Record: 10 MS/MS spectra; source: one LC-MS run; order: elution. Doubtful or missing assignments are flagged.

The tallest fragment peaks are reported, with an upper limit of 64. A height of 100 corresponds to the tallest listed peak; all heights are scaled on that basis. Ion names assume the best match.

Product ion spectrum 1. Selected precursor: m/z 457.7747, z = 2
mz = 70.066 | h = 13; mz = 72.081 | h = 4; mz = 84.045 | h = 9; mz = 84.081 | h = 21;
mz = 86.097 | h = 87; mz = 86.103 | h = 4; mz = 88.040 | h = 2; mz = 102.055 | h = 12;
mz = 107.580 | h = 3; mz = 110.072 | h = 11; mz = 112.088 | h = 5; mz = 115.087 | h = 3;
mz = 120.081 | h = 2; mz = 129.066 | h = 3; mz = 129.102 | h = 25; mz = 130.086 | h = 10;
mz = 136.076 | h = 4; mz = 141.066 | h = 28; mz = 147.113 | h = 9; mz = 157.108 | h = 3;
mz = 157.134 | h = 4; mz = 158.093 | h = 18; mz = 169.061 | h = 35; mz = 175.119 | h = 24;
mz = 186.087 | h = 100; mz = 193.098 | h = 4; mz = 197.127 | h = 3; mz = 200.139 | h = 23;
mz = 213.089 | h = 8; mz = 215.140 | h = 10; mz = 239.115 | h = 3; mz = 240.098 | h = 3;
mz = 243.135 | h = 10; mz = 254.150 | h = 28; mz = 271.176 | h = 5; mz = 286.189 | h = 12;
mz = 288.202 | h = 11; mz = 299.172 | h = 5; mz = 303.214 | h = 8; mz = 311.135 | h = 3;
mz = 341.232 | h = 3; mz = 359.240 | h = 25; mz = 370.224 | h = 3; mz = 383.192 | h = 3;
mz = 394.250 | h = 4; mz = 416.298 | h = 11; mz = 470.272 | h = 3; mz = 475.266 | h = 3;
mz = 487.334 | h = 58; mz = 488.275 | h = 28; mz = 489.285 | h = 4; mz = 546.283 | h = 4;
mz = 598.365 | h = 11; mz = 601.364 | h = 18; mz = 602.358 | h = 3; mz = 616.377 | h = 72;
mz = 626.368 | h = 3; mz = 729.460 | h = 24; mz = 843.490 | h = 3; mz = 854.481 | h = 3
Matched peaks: no ion series assigned
Candidates, best first: unassigned
Measured neutral mass: 913.535 Da

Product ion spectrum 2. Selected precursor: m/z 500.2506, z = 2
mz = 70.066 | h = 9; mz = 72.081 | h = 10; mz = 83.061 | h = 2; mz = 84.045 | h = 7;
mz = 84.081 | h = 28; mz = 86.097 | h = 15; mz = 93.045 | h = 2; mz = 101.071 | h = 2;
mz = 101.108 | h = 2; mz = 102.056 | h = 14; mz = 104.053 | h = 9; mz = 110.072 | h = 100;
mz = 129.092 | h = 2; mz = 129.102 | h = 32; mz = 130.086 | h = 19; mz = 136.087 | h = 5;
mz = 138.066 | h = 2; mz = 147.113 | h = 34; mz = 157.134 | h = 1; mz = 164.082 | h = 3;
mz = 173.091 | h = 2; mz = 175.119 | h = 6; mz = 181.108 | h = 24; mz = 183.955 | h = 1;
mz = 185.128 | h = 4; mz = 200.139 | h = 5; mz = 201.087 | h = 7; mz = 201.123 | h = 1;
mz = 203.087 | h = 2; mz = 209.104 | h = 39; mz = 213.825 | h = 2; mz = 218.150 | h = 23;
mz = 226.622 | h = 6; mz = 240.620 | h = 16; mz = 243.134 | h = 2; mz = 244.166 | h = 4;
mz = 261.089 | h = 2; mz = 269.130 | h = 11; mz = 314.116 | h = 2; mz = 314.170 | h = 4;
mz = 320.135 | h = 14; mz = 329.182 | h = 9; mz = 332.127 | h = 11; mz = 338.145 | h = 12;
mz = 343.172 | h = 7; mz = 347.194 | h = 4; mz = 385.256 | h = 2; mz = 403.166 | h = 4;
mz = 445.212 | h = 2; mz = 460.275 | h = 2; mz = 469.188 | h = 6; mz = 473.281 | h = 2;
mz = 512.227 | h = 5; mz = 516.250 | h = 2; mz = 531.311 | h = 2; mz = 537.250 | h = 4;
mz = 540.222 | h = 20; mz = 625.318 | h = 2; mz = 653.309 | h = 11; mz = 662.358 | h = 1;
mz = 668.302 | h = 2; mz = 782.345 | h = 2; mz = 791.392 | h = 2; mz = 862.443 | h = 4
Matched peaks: no ion series assigned
Candidates, best first: no confident match
Measured neutral mass: 998.487 Da

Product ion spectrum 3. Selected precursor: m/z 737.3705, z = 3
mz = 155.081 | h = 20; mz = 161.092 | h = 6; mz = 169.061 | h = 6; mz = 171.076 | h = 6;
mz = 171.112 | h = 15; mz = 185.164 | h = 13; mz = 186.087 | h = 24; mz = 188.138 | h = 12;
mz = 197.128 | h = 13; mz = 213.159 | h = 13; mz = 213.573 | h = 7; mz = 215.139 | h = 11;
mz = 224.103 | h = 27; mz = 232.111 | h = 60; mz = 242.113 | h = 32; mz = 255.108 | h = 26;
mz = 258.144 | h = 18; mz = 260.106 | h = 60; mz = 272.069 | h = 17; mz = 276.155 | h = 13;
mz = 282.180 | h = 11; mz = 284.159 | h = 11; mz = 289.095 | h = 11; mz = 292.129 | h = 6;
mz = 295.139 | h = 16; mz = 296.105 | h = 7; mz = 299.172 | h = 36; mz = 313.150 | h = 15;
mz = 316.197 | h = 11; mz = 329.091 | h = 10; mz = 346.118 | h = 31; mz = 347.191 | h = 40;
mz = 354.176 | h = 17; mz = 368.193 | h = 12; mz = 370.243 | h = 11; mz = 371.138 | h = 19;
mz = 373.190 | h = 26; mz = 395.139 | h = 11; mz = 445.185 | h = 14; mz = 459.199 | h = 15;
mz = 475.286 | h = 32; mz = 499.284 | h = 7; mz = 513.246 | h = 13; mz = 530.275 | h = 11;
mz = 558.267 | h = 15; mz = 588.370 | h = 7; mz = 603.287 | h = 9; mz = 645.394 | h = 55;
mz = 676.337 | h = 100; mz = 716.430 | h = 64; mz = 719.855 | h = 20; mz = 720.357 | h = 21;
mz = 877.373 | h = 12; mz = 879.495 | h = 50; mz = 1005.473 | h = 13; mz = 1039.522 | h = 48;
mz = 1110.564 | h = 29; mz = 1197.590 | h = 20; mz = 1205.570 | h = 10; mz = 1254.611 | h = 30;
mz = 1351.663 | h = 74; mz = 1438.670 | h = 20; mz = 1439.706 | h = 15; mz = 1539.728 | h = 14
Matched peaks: no ion series assigned
Candidates, best first: unknown
Measured neutral mass: 2209.090 Da

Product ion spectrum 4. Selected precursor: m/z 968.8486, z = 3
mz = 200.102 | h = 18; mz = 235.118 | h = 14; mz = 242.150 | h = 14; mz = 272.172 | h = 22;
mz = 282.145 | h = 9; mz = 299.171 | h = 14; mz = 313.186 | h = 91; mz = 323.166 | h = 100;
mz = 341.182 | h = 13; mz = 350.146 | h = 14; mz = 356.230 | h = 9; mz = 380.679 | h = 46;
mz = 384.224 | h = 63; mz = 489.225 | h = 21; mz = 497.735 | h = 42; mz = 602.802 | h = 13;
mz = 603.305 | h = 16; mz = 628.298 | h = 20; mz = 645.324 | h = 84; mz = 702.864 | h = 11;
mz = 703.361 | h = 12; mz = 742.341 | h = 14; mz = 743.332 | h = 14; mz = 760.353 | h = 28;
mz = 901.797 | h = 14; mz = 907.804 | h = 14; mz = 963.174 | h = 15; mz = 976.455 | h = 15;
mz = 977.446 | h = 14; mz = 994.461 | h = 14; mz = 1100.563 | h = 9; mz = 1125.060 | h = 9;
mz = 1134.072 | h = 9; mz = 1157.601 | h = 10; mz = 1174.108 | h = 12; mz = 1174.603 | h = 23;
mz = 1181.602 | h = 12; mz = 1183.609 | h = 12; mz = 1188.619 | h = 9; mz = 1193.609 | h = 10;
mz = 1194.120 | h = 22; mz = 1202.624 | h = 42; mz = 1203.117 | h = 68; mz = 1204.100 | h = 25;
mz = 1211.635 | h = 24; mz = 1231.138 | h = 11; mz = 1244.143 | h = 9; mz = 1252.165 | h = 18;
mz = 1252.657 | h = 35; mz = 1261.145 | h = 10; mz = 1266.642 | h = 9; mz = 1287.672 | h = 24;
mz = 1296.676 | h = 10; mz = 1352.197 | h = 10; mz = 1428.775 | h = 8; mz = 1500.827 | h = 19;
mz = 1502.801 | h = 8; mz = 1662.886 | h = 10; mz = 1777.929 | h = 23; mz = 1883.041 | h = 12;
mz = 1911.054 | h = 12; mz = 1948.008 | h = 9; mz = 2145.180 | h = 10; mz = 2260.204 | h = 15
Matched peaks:
200.102  QA internal
235.118  PH internal
242.150  LQ internal
272.172  y2
299.171  QAV internal
313.186  b3
323.166  y5++
350.146  PHN(+0.98) internal
356.230  a4
380.679  y6++
384.224  b4
489.225  y8-NH3++
497.735  y8++
602.802  y10++
603.305  y10++ 13C
628.298  y5-NH3
645.324  y5
702.864  y12++
703.361  y12++ 13C
743.332  y6-NH3
760.353  y6
963.174  precursor-NH3+++
994.461  y8
1100.563  y19-H2O++
1174.108  y20-H2O++
1174.603  y20-NH3++
1202.624  y21-H2O++
1203.117  y21-NH3++
1211.635  y21++
1261.145  y22++
1287.672  y23-H2O++
1296.676  y23++
1352.197  y24-NH3++
1500.827  b14
1911.054  b18
2145.180  b20
2260.204  b21
Candidates, best first:
* ALQAVGFQITSIRDVTPIPHN(+0.98)GC(+57.02)RPR, probability 0.90
Precursor mass error: +1.8 ppm; Measured neutral mass: 2903.524 Da

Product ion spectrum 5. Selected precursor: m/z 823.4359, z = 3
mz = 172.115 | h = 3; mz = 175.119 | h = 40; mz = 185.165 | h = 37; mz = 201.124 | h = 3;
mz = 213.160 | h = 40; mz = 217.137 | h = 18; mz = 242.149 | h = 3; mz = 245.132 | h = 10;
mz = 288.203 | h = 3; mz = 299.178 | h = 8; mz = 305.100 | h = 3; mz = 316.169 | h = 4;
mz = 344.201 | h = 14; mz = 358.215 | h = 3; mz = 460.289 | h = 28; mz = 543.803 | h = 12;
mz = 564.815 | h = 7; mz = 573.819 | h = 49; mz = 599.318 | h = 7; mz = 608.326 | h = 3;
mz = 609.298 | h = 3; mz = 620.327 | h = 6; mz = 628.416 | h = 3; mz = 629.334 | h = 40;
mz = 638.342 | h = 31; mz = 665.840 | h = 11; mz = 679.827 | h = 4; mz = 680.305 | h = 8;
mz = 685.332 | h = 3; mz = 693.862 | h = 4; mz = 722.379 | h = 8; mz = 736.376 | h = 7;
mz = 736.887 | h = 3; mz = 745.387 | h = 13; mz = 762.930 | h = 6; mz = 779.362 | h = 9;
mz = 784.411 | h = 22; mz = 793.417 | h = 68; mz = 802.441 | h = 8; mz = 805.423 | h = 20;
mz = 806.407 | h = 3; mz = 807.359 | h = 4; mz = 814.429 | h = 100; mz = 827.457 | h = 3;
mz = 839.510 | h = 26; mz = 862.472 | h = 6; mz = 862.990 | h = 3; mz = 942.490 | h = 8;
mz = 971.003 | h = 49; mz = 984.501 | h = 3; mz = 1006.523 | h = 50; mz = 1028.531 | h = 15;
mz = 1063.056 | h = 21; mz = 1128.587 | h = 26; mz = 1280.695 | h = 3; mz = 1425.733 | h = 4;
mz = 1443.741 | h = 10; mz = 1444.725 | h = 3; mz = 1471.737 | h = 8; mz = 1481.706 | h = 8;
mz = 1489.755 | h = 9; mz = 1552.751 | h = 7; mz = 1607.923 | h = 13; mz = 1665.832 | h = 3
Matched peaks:
175.119  y1
185.165  a2
213.160  b2
242.149  LAG internal
288.203  y2
316.169  MLA internal
344.201  b3
358.215  IML internal
460.289  y4
762.930  y13++
802.441  y7
862.472  y15++
942.490  y16++
971.003  y17++
1006.523  y18++
1028.531  y9
1063.056  y19++
1128.587  y20++
1280.695  y11-NH3
Candidates, best first:
* VIMLAGC(+57.02)AQQVLRPEINDATIR, probability 0.90
Precursor mass error: -7.3 ppm; Measured neutral mass: 2467.286 Da

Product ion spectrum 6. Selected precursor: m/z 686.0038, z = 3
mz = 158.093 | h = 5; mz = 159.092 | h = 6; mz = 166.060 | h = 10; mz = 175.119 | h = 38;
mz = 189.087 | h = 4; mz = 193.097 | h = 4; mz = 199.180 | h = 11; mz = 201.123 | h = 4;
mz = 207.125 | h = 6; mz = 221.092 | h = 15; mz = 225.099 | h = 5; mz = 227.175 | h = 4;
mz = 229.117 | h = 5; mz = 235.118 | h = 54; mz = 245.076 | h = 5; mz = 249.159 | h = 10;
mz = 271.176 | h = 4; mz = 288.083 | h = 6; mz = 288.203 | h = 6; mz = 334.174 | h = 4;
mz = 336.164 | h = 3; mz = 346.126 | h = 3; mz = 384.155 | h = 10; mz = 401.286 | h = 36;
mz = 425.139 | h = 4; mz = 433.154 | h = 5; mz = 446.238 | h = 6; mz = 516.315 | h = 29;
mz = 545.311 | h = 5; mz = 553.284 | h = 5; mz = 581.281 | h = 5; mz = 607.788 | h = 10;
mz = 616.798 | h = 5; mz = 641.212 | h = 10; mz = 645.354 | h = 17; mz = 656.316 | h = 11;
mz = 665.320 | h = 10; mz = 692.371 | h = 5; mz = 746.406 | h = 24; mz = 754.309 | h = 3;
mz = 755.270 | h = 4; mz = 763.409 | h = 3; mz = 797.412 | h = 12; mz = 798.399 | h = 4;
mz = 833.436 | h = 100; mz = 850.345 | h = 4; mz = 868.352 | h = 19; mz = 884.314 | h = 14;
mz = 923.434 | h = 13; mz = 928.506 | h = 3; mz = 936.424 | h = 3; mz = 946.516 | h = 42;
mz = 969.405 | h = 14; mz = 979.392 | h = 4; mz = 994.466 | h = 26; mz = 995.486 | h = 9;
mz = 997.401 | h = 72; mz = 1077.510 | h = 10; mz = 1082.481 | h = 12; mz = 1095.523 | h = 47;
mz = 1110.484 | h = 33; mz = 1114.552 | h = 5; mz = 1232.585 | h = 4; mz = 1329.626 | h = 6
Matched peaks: no ion series assigned
Candidates, best first: no reliable match
Measured neutral mass: 2054.990 Da

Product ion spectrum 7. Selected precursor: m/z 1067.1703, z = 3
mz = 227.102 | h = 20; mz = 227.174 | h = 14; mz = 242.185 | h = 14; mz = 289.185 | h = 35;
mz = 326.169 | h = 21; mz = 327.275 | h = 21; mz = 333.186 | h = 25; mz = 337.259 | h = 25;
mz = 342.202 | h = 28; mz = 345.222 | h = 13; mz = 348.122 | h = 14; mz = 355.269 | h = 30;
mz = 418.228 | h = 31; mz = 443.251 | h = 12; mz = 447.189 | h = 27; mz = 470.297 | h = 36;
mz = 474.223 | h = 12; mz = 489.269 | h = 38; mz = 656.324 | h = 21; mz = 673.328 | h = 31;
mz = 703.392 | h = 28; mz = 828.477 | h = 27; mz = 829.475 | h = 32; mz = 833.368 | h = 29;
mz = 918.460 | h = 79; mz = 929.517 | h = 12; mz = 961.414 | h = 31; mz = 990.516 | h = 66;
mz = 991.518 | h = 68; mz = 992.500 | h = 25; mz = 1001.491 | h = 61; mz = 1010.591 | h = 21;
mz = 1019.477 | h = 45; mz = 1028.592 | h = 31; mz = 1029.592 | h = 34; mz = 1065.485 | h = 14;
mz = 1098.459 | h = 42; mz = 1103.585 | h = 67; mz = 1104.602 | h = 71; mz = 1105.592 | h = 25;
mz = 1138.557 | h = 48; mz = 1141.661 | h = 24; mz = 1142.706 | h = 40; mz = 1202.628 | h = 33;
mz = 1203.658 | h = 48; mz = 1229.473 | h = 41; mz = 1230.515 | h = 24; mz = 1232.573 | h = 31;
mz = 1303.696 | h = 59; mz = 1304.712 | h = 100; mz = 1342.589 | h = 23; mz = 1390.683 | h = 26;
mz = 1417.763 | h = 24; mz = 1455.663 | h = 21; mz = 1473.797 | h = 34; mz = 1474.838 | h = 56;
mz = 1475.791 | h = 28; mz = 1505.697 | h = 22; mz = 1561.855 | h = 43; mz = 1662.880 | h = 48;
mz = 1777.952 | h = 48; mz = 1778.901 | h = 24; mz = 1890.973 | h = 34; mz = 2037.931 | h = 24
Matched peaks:
227.174  b2
342.202  b3
345.222  y3
443.251  b4
918.460  y9
1001.491  y10-CH4SO
1065.485  y10
1138.557  y11-CH4SO
Candidates, best first:
* LIDTMVKDGLWDAFNNYHM(+15.99)GTTAENVAR isolated at M+1, probability 0.40
* LIDTMVKDGLWDAFNN(+0.98)YHM(+15.99)GTTAENVAR, probability 0.10
* LIDTMVKDGLWDAFN(+0.98)NYHM(+15.99)GTTAENVAR, probability 0.05
The 1 Da shift has two readings: isotope or deamidation.
Measured neutral mass: 3198.489 Da (M+1 peak)

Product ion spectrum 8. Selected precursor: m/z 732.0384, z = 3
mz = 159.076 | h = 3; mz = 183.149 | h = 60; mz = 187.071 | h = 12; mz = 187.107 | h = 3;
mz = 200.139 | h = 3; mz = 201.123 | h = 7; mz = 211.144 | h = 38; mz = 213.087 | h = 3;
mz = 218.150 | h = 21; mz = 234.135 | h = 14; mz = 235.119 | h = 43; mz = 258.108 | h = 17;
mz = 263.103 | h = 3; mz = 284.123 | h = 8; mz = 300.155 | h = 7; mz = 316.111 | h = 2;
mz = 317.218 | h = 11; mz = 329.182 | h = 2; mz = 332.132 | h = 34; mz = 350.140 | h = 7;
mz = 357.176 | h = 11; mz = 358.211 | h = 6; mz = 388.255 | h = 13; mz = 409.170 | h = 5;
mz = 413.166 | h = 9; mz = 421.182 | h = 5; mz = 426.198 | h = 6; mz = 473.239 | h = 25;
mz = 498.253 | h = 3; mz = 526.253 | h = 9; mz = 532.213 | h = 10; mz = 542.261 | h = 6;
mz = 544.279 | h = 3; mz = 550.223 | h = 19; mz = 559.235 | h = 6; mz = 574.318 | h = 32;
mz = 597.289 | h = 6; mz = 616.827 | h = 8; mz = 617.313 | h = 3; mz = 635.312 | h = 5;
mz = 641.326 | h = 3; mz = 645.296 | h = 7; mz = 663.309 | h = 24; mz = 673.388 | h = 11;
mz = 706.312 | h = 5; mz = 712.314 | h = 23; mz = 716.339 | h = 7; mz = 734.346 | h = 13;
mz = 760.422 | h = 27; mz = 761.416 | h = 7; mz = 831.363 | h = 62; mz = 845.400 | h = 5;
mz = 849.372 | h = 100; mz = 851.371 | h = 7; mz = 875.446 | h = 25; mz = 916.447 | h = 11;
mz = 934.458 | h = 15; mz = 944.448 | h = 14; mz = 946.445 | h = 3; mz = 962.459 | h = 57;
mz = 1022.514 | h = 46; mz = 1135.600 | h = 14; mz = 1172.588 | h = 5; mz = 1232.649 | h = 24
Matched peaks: no ion series assigned
Candidates, best first: no reliable match
Measured neutral mass: 2193.093 Da

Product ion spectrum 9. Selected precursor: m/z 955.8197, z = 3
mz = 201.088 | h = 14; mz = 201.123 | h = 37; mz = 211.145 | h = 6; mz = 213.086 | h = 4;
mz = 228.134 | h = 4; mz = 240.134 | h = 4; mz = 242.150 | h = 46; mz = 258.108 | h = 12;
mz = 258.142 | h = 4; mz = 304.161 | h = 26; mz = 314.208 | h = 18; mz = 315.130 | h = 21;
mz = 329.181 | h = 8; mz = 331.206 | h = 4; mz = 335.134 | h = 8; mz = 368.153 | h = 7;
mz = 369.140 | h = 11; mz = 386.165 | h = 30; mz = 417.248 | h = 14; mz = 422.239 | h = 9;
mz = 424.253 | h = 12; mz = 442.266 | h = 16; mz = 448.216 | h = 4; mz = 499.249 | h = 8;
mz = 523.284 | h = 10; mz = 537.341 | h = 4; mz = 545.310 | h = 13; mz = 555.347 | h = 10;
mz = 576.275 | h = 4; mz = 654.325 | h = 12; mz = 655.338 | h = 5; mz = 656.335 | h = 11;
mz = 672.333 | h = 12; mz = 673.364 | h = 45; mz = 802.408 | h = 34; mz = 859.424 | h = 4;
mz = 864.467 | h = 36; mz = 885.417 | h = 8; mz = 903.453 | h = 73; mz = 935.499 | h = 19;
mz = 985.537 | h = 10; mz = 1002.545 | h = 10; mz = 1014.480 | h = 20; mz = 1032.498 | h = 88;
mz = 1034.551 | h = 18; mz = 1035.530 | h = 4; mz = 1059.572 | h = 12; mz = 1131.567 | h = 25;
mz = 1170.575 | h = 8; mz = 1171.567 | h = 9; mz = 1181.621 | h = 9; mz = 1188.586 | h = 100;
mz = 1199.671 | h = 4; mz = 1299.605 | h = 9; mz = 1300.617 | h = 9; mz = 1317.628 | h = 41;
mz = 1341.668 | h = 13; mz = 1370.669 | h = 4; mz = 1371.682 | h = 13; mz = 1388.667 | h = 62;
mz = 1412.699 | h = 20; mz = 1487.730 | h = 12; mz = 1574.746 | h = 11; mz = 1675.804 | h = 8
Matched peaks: no ion series assigned
Candidates, best first: unknown
Measured neutral mass: 2864.437 Da

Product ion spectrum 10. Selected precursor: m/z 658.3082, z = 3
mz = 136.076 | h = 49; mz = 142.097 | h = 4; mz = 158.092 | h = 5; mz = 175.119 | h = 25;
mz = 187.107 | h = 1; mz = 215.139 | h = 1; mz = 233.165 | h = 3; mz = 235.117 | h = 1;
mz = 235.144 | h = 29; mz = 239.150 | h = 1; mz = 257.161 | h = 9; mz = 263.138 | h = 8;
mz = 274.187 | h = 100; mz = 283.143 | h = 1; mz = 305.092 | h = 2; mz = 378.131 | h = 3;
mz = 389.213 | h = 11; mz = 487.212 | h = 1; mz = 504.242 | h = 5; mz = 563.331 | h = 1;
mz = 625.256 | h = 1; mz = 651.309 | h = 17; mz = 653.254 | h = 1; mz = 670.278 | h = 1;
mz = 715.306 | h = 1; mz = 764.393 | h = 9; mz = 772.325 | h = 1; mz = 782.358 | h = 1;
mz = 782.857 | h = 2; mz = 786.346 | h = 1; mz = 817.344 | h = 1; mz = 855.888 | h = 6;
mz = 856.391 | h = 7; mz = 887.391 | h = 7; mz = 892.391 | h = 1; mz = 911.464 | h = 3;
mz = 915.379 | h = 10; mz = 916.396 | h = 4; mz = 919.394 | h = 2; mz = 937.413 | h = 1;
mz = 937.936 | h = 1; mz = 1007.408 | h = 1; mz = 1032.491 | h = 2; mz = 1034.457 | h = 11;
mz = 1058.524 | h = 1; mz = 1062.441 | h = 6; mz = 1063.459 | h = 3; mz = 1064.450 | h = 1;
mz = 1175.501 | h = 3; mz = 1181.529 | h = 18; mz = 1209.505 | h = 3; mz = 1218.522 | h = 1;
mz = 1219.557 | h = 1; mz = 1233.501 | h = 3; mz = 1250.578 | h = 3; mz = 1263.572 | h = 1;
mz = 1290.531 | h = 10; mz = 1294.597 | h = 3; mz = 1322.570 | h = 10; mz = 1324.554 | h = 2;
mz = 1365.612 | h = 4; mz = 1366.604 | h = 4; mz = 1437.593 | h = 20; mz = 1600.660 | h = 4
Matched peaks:
136.076  immonium Y
158.092  y1-NH3
175.119  y1
235.144  a2
257.161  y2-NH3
263.138  b2
274.187  y2
378.131  FDD internal
389.213  y3
487.212  y4-NH3
504.242  y4
651.309  y5
715.306  b6
764.393  y6
782.358  y13++
782.857  y13++ 13C
786.346  b7
855.888  y14++
856.391  y14++ 13C
887.391  a8
911.464  y7
915.379  b8
937.413  y15++
1034.457  a9
1058.524  y8
1062.441  b9
Candidates, best first:
* VYFGPEAEFFIFDDVR and a sodium ion in place of a proton (+21.982 Da), position not fixed by the fragments, probability 0.90
Measured neutral mass: 1971.903 Da

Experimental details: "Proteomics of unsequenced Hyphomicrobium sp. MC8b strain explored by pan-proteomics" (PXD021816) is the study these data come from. The sample was prepared from Hyphomicrobium sp. MC8b. Conditions of this sample: strain: MC8b; material: cells; medium: mineral minimal medium; time: exponential phase; genome: PRJEB40967. The peptides come from proteins digested with trypsin. Data acquired on Q Exactive HF.